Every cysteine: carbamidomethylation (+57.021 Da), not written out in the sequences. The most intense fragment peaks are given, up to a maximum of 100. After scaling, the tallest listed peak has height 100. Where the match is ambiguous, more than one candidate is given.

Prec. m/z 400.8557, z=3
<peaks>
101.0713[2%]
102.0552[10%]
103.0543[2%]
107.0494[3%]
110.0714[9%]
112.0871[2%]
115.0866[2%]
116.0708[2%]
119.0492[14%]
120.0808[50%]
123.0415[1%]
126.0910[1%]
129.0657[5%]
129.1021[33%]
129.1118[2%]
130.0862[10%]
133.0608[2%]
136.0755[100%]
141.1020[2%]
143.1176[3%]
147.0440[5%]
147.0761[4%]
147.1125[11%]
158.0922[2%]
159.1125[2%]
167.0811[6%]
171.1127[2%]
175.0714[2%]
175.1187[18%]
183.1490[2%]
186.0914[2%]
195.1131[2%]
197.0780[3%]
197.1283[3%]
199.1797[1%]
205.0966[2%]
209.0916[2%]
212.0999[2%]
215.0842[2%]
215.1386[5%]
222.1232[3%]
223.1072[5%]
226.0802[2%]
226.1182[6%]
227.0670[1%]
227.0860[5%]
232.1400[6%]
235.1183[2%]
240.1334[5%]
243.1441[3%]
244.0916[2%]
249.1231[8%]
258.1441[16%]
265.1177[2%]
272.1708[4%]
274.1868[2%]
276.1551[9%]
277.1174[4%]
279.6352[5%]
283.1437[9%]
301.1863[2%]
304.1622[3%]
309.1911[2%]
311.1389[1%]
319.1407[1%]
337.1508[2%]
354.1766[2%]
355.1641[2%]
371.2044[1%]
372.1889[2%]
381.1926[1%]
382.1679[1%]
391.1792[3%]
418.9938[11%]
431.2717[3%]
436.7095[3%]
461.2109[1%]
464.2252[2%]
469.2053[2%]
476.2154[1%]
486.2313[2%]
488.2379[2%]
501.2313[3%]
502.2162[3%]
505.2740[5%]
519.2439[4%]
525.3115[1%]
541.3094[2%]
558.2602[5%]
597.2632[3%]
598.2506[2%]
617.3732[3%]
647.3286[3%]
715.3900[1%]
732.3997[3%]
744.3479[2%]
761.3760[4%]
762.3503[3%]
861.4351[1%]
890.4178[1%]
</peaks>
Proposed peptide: YFENKQDEK
Match probability: 99%
Elemental formula: C53H77N13O19 | Observed mass: 1199.545 Da
Assigned peaks: y1 = 147.1125, y2 = 276.1551, y3 = 391.1792, y4 = 519.2439, y5 = 647.3286, y6 = 761.3760, y6^2 = 381.1926, y7 = 890.4178, b2 = 311.1389, y1-H2O = 129.1021, y1-NH3 = 130.0862, y2-H2O = 258.1441, y4-H2O = 501.2313, y4-NH3 = 502.2162, y6-NH3 = 744.3479, y6-H2O^2 = 372.1889, y7-H2O^2 = 436.7095, a2 = 283.1437, internal EN-H2O = 226.0802, internal NK = 243.1441, internal EN = 244.0916, internal FE-CO = 249.1231, internal FE = 277.1174, internal NKQ = 371.2044, internal NKQD = 486.2313, imm. Q = 101.0713, imm. E = 102.0552, imm. F = 120.0808, imm. Y = 136.0755

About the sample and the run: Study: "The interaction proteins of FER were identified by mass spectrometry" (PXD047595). organism=Arabidopsis thaliana. Sample details: genotype: FER-GFP transgenic; treatment: FER-GFP pull-down. Enzymatic digestion was performed using trypsin. Instrument: Q Exactive Plus; fragmentation: HCD.